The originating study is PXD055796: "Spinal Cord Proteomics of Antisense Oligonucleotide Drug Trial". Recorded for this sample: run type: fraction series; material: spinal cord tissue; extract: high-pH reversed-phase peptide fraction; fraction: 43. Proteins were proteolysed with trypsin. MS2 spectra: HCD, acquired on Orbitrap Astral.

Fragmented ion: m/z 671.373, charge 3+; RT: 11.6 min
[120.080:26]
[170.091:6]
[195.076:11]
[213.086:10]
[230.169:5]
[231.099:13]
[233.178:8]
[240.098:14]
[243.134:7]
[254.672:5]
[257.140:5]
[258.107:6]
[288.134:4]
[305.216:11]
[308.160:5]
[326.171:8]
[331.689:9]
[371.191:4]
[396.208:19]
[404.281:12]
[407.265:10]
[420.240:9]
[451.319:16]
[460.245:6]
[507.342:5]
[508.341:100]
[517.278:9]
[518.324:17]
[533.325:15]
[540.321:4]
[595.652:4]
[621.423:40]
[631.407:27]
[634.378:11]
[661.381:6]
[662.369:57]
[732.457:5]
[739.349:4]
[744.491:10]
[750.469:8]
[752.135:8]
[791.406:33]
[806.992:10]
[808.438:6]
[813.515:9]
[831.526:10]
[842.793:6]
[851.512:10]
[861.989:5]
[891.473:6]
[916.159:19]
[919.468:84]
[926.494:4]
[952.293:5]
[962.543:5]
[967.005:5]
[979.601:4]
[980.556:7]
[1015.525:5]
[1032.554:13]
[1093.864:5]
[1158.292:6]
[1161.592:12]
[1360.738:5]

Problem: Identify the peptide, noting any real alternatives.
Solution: (tmtpro)-DLEEQIETELGK(tmtpro), confident

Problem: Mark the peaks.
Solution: 451.319 [y1], 508.341 [y2], 254.672 [y2^2], 621.423 [y3], 750.469 [y4], 851.512 [y5], 980.556 [y6], 420.240 [b1], 533.325 [b2], 662.369 [b3], 791.406 [b4], 919.468 [b5], 1032.554 [b6], 1161.592 [b7], 732.457 [y4-18], 962.543 [y6-18], 1015.525 [b6-17], 634.378 [a3], 891.473 [a5], 213.086 [int ET-18], 231.099 [int ET], 240.098 [int EQ-18], 243.134 [int LE], 258.107 [int EQ], 371.191 [int EQI], 305.216 [tag ion]